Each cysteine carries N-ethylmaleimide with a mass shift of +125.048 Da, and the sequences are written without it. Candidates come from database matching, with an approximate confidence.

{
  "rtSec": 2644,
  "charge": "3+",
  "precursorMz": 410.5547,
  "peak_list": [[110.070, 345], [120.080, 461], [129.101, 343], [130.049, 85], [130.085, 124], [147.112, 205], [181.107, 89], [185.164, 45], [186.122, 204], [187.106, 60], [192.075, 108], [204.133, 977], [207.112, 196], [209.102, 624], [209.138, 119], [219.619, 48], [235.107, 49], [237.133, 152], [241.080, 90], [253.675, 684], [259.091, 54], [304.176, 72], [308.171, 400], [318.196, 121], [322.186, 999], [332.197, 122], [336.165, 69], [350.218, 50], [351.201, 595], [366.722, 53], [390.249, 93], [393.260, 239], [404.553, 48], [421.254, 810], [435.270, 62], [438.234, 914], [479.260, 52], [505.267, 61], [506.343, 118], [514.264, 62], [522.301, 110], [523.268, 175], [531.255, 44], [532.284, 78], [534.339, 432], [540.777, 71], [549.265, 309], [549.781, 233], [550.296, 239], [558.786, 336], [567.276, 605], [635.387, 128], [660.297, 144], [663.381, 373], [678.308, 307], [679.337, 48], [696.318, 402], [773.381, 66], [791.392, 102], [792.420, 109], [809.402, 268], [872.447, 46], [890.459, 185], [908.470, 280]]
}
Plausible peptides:
  LAHVLEESFGK: 0.99
Molecular formula: C56H88N14O17
Mass error: -2.4 ppm
Explained intensity: 85%
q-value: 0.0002
Observed mass: 1228.642 Da
Order not shown by the fragments: none
Fragment assignments:
147.112: y1 +K
204.133: y2 +G
351.201: y3 +F
438.234: y4 +S
219.619: y4++
567.276: y5 +E
696.318: y6 +E
809.402: y7 +L
908.470: y8 +V
523.268: y9++ +H
558.786: y10++ +A
322.186: b3 +LAH
421.254: b4 +V
534.339: b5 +L
663.381: b6 +E
332.197: b6++
792.420: b7 +E
129.101: y1-H2O
130.085: y1-NH3
186.122: y2-H2O
187.106: y2-NH3
549.265: y5-H2O
678.308: y6-H2O
791.392: y7-H2O
890.459: y8-H2O
514.264: y9-H2O++
549.781: y10-H2O++
304.176: b3-H2O
393.260: a4
506.343: a5
635.387: a6
404.553: prec-H2O+++
181.107: int AH-CO
207.112: int SF-CO
209.102: int AH
209.138: int HV-CO
235.107: int SF
237.133: int HV
241.080: int EE-H2O
259.091: int EE
308.171: int AHV
350.218: int HVL
479.260: int HVLE
110.070: imm. H
120.080: imm. F

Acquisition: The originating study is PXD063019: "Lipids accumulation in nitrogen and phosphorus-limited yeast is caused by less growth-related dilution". The study covers Yarrowia lipolytica and Rhodotorula toruloides. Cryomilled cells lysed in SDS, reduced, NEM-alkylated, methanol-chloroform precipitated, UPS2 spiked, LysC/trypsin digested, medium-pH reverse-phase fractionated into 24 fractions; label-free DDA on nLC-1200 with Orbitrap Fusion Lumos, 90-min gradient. Sample conditions: strain: IFO0880; material: cells; method: label-free data-dependent acquisition, Orbitrap Fusion Lumos. For digestion, trypsin was used. Precursors were fragmented using HCD.